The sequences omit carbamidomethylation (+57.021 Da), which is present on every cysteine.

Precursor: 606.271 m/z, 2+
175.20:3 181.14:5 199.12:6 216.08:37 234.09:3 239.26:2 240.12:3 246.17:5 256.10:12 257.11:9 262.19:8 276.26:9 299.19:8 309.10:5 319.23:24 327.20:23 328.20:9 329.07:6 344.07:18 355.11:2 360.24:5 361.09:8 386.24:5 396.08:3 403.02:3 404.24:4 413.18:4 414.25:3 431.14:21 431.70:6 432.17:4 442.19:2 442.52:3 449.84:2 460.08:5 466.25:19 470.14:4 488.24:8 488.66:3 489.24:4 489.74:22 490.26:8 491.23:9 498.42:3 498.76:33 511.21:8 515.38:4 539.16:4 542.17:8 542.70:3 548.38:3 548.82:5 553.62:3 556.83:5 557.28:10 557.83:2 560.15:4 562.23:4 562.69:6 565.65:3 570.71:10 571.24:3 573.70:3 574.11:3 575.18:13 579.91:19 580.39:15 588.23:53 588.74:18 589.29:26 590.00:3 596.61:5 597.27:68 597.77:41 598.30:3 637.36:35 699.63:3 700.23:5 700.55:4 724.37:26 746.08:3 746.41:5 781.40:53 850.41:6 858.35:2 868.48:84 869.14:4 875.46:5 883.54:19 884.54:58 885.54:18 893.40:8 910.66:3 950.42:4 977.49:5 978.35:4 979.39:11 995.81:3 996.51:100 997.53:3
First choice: SQQSGSGNFGSR
ID confidence: 99%
Modifications: none; Chemical formula: C47H74N18O20; Monoisotopic mass: 1210.5327 Da; Bonds covered: 10 of 11; Observed mass: 1210.527 Da; Order not shown by the fragments: S1-Q2
Matched peaks: 996.51 is y10 | 868.48 is y9 | 597.27 is precursor-H2O++ | 781.40 is y8 | 216.08 is b2 | 637.36 is y6 | 498.76 is y10++ | 724.37 is y7 | 319.23 is y3 | 327.20 is b3-NH3 | 431.14 is b4 | 466.25 is y4 | 344.07 is b3 | 580.39 is y5 | 575.18 is b6 | 979.39 is y10-NH3 | 557.28 is b6-H2O | 893.40 is b9 | 488.24 is b5 | 262.19 is y2 | 850.41 is y9-H2O | 199.12 is b2-NH3 | 875.46 is b9-H2O | 746.41 is b8 | 413.18 is b4-H2O | 950.42 is b10 | 470.14 is b5-H2O | 997.53 is y10 iso1 | 175.20 is y1

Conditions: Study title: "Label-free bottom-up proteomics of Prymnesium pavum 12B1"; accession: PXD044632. This one is from Prymnesium parvum. Conditions of this sample: strain: 12B1; material: lyophilized cell pellet; extract: tryptic peptides (urea/SDS lysate). The proteins had been digested by trypsin. The fragmentation method was CID, and the measurements were made on Orbitrap Fusion. Fragment tolerance: 0.5 m/z.